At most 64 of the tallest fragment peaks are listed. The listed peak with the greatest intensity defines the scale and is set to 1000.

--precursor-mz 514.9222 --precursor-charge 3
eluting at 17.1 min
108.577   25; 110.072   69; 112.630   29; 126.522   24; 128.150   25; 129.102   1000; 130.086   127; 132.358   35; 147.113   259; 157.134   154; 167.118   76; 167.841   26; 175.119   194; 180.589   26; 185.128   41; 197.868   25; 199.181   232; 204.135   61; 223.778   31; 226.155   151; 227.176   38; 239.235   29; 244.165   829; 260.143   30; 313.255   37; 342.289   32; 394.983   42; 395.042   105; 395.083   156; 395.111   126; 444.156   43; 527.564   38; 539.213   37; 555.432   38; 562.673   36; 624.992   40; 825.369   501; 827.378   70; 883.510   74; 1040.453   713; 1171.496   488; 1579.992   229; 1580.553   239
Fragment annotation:
  147.113 y1+ +K
  244.165 y2+ +P
  260.143 b2+ +KM
  129.102 y1-H2O+
  130.086 y1-NH3+
  226.155 y2-H2O+
Call: KMSQPQRPAC(+57.02)DPK, 90%
Modified residues: carbamidomethylation on C10; Molecular formula: C63H107N21O20S2; Precursor mass error: +0.3 ppm; Cleavages seen: 3 of 12; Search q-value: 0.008; Residues the ladder does not order: K1-M2, S3-D11

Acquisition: Organism: Schistosoma mansoni. The sample: material: esophageal fragment; time: adult, 45 days after mouse infection. For digestion, trypsin was used.